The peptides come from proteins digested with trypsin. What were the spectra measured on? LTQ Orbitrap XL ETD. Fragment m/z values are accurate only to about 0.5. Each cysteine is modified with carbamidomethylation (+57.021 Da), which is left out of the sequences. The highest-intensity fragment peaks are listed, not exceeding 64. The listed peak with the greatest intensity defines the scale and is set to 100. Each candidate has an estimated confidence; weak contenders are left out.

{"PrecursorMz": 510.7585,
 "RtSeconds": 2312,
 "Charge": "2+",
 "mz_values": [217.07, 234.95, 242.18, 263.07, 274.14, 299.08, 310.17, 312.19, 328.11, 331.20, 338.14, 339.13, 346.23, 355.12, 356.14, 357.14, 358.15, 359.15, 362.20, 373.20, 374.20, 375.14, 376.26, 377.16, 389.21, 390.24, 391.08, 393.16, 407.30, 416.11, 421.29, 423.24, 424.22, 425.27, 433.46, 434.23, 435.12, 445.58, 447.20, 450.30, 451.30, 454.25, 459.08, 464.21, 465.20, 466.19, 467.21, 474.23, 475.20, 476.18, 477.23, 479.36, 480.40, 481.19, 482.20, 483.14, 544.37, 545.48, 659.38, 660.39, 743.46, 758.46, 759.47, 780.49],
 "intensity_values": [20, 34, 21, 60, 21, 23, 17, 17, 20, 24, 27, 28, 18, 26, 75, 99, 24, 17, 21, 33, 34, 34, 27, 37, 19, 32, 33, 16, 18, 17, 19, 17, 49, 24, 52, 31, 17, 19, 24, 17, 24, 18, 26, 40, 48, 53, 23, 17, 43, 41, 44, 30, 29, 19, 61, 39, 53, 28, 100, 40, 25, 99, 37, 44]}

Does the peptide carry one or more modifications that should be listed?
No, none to report.

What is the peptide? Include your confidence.
FDVDGNVVR, 98%

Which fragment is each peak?
* 274.14 = y2 +VR
* 373.20 = y3 +V
* 544.37 = y5 +GN
* 659.38 = y6 +D
* 758.46 = y7 +V
* 263.07 = b2 +FD
* 362.20 = b3 +V
* 477.23 = b4 +D
* 660.39 = y6 iso1
* 759.47 = y7 iso1

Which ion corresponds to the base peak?
The ion y6 accounts for m/z 659.38: the last 6 residues (DGNVVR), charge 1+.

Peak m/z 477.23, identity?
The ion b4 gives the peak at m/z 477.23; it corresponds to the first 4 residues (FDVD), charge 1+.

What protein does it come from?
Dihydrolipoamide acetyltransferase component of pyruvate dehydrogenase complex (TCDM_07278, V5BJF4), residues 394 to 402.